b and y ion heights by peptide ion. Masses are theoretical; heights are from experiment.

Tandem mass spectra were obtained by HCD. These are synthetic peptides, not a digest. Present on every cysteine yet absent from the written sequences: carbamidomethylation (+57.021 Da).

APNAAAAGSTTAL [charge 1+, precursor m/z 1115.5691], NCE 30
<peaks>
283.140(67) (b3)
354.177(71) (b4)
425.214(87) (b5)
496.251(100) (b6)
567.289(47) (b7)
624.310(23) (b8)
711.342(19) (b9)
984.474(8) (b12)
</peaks>

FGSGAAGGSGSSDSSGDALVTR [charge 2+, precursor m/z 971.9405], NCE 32
<peaks>
175.119(12) (y1)
205.097(6) (b2)
276.167(20) (y2)
292.129(4) (b3)
349.151(5) (b4)
420.188(7) (b5)
488.319(8) (y4)
491.225(6) (b6)
559.356(51) (y5)
674.383(4) (y6)
731.405(13) (y7)
762.350(3) (y17(2+))
818.437(11) (y8)
836.353(3) (b11)
905.469(46) (y9)
1020.496(16) (y10)
1107.528(30) (y11)
1194.560(26) (y12)
1251.581(49) (y13)
1338.613(31) (y14)
1395.635(48) (y15)
1452.656(100) (y16)
1523.693(57) (y17)
1594.730(5) (y18)
</peaks>

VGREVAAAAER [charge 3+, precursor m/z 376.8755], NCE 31
<peaks>
175.119(36) (y1)
188.103(1) (y3(2+))
221.624(2) (b4(2+))
223.622(4) (y4(2+))
259.140(2) (y5(2+))
271.158(2) (b5(2+))
304.162(19) (y2)
306.677(1) (b6(2+))
313.198(5) (b3)
375.199(74) (y3)
442.241(25) (b4)
446.236(100) (y4)
486.765(3) (y9(2+))
515.275(55) (y10(2+))
517.273(77) (y5)
541.309(29) (b5)
588.310(22) (y6)
612.346(48) (b6)
683.383(25) (b7)
687.378(1) (y7)
754.421(3) (b8)
</peaks>

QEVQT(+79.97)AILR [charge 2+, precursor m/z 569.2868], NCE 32
<peaks>
175.119(100) (y1)
258.108(61) (b2)
288.203(86) (y2)
357.177(29) (b3)
391.202(11) (y6(2+))
401.287(64) (y3)
440.736(12) (y7(2+))
472.324(84) (y4)
653.338(17) (y5)
781.397(16) (y6)
880.465(47) (y7)
</peaks>

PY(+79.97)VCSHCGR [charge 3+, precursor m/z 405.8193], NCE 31
<peaks>
175.119(15) (y1)
232.140(29) (y2)
265.119(27) (y4(2+))
308.635(5) (y5(2+))
341.090(31) (b2)
388.650(26) (y6(2+))
392.171(100) (y3)
412.643(6) (b6(2+))
438.184(16) (y7(2+))
440.158(24) (b3)
529.230(30) (y4)
559.699(22) (y8(2+))
600.189(14) (b4)
616.262(26) (y5)
687.221(7) (b5)
776.293(29) (y6)
</peaks>

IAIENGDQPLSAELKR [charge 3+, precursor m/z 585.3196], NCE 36
<peaks>
175.119(19) (y1)
185.128(36) (b2)
298.213(4) (b3)
303.214(5) (y2)
352.208(3) (y6(2+))
416.298(12) (y3)
427.255(2) (b4)
457.277(13) (y8(2+))
521.306(2) (y9(2+))
545.341(11) (y4)
598.320(1) (b6)
607.330(3) (y11(2+))
616.378(17) (y5)
664.352(7) (y12(2+))
703.410(56) (y6)
713.346(2) (b7)
728.873(5) (y13(2+))
785.415(2) (y14(2+))
816.494(16) (y7)
820.934(2) (y15(2+))
841.405(4) (b8)
913.547(100) (y8)
1041.605(12) (y9)
1156.632(4) (y10)
1213.654(6) (y11)
1327.696(4) (y12)
</peaks>

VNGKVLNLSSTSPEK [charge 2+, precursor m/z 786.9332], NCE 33
<peaks>
147.113(26) (y1)
214.119(24) (b2)
271.140(13) (b3)
276.155(10) (y2)
373.208(79) (y3)
399.235(21) (b4)
460.240(25) (y4)
463.277(7) (b9(2+))
498.303(43) (b5)
561.288(13) (y5)
611.388(15) (b6)
648.320(20) (y6)
651.867(16) (y12(2+))
680.378(13) (y13(2+))
735.352(40) (y7)
737.399(16) (y14(2+))
848.436(28) (y8)
962.479(69) (y9)
1075.563(100) (y10)
1174.631(72) (y11)
1359.748(17) (y13)
</peaks>

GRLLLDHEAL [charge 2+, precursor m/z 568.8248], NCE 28
<peaks>
132.102(3) (y1)
203.139(2) (y2)
214.130(1) (b2)
332.182(2) (y3)
403.238(35) (b7(2+))
440.298(2) (b4)
467.759(100) (b8(2+))
469.241(4) (y4)
503.277(73) (b9(2+))
553.382(5) (b5)
584.267(2) (y5)
668.409(18) (b6)
805.468(10) (b7)
934.510(2) (b8)
</peaks>

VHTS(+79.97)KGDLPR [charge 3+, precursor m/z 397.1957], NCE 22
<peaks>
175.119(11) (y1)
237.135(100) (b2)
272.172(44) (y2)
279.156(4) (y5(2+))
338.182(10) (b3)
343.203(9) (y6(2+))
385.256(46) (y3)
403.166(9) (b7(2+))
477.226(27) (y8(2+))
500.283(20) (y4)
545.756(40) (y9(2+))
557.304(38) (y5)
</peaks>

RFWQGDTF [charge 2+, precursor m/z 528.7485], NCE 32
<peaks>
166.086(100) (y1)
267.134(28) (y2)
304.177(12) (b2)
446.209(8) (b7(2+))
490.256(27) (b3)
618.315(39) (b4)
675.336(17) (b5)
790.363(94) (b6)
891.411(39) (b7)
</peaks>

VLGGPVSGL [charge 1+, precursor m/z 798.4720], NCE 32
<peaks>
132.102(6) (y1)
213.160(9) (b2)
276.155(15) (y3)
327.203(21) (b4)
424.255(51) (b5)
472.277(100) (y5)
523.324(33) (b6)
529.298(29) (y6)
586.320(27) (y7)
610.356(11) (b7)
699.404(8) (y8)
</peaks>

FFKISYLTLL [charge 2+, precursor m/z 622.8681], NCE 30
<peaks>
132.102(29) (y1)
245.186(100) (y2)
295.144(14) (b2)
346.234(8) (y3)
423.239(10) (b3)
450.255(4) (b7(2+))
500.779(15) (b8(2+))
536.323(21) (b4)
557.321(4) (b9(2+))
622.381(15) (y5)
623.355(63) (b5)
786.419(33) (b6)
899.503(44) (b7)
950.592(17) (y8)
1000.550(81) (b8)
1113.634(7) (b9)
</peaks>

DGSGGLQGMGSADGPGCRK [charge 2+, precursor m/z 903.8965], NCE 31
<peaks>
303.214(5) (y2)
374.131(12) (b5)
487.215(10) (b6)
596.763(7) (y12(2+))
615.273(9) (b7)
617.319(9) (y5)
660.793(10) (y13(2+))
672.295(5) (b8)
674.340(100) (y6)
745.846(7) (y15(2+))
774.356(12) (y16(2+))
789.367(10) (y7)
803.335(5) (b9)
817.872(7) (y17(2+))
846.383(24) (y18(2+))
860.404(10) (y8)
947.436(9) (y9)
1004.458(48) (y10)
1018.426(3) (b12)
1133.453(9) (b13)
1135.498(12) (y11)
1192.520(62) (y12)
1320.578(24) (y13)
</peaks>